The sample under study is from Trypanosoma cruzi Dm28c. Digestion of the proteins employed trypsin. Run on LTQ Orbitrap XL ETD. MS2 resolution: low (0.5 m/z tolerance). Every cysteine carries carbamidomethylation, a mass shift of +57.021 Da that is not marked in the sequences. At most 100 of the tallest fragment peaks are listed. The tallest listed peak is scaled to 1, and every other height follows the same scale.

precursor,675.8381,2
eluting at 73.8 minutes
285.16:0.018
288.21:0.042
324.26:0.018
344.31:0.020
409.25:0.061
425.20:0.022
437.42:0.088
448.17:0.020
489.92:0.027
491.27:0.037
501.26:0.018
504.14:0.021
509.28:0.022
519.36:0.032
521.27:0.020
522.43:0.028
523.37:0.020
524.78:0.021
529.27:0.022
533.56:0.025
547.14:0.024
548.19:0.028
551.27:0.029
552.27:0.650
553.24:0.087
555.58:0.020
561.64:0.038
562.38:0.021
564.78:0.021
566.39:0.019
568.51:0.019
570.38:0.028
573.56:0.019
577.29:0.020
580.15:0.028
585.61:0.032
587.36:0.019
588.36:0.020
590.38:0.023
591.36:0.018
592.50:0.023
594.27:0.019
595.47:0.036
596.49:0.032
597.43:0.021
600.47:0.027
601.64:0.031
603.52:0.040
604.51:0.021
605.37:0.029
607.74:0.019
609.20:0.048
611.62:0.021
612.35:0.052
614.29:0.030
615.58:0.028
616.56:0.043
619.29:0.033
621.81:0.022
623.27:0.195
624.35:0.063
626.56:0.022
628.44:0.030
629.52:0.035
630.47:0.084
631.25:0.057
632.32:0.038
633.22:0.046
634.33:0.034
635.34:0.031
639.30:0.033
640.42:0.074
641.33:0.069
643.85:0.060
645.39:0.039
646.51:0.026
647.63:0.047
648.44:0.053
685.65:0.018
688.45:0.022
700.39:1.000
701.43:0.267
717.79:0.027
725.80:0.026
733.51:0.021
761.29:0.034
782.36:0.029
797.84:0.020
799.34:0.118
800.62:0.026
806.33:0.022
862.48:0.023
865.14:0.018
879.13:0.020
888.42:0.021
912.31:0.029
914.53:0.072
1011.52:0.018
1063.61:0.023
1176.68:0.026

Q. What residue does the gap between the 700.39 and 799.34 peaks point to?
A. The separation is 98.95, consistent with valine (V) at residue mass 99.07.

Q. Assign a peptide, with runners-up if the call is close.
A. {"[-17.0265]-QPDLDVPWELR": 0.99}

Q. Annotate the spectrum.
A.
- y2, 288.21
- y5, 700.39
- y6, 799.34
- y7, 914.53
- b4, 437.42
- b5, 552.27
- b9, 1063.61
- b10, 1176.68
- b6-18, 633.22
- a4, 409.25
- a6, 623.27
- b5 13C, 553.24
- y5 13C, 701.43

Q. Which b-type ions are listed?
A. b4, b5, b9 and b10.